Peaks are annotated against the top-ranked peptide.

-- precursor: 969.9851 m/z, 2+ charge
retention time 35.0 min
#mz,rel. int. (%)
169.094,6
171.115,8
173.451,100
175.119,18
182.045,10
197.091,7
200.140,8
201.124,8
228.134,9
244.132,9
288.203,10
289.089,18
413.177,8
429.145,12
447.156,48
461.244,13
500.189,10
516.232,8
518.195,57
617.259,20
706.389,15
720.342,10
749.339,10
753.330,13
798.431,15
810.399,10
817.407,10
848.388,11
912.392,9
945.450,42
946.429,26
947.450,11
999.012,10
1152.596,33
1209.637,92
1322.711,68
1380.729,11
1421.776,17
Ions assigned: 175.119 [y1 +R]; 288.203 [y2 +I]; 1152.596 [y9]; 1209.637 [y10 +G]; 1322.711 [y11 +L]; 1421.776 [y12 +V]; 289.089 [b2 +(ac)-DM]; 447.156 [b4 +TG]; 518.195 [b5 +A]; 617.259 [b6 +V]; 429.145 [b4-H2O]; 500.189 [b5-H2O]; 228.134 [int(GAV)]
First choice: (ac)-DMTGAVLGPQEAYYIIR
Assignment confidence: likely, 80%
Other candidates: none close
Neutral mass: 1937.956 Da

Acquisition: The sample originates from Fusobacterium nucleatum subsp. nucleatum ATCC 23726. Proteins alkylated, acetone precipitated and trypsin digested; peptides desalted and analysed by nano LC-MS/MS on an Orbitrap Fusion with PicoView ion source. The sample: strain: ATCC 23726. The protease used was trypsin. Fragmentation: HCD; instrument: Orbitrap Fusion.